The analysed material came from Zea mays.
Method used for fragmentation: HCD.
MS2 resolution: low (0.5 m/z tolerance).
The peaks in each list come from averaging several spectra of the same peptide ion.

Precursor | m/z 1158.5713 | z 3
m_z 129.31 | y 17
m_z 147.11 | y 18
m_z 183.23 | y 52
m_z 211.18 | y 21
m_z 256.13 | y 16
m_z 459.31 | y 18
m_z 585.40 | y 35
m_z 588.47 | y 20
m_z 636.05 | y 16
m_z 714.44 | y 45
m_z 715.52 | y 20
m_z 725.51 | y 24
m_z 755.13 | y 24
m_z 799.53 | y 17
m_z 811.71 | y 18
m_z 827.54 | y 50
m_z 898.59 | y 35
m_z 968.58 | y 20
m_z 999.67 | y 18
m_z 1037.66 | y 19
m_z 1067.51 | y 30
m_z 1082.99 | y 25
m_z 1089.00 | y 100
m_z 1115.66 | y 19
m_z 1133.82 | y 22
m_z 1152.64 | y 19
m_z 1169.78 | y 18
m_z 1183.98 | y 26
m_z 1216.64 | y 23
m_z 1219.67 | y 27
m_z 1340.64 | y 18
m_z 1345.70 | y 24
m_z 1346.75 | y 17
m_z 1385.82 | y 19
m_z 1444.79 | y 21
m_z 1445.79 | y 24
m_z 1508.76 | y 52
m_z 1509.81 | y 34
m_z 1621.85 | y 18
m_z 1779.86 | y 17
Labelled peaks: y1 +K (147.11), y4 +QAL (459.31), y5 +E (588.47), y6 +H (725.51), y8 +NE (968.58), y9 +M[Oxidation] (1115.66), y10 +T (1216.64), y11 +E (1345.70), y12 +Y (1508.76), y12^2 (755.13), y13 +I (1621.85), y13^2 (811.71), y15 +SA (1779.86), y21^2 (1183.98), y24^2 +EIA (1340.64), y30^3 (1089.00), b2 +PI (211.18), b10 (1037.66), a2 (183.23), p-H2O^3 (1152.64), y11 isotope (1346.75), y12 isotope (1509.81)
Possible sequences:
#1 PIPGTSLEEIATGLTDVSAIYETM[Oxidation]NEHEQALK [90%]
Elemental formula: C150H241N37O55S; Monoisotopic mass: 3472.6919 Da; Residues whose order the peaks leave open: P1-I2, P3-E8, E9-I10, T12-V17, S18-A19, N25-E26, Q29-L31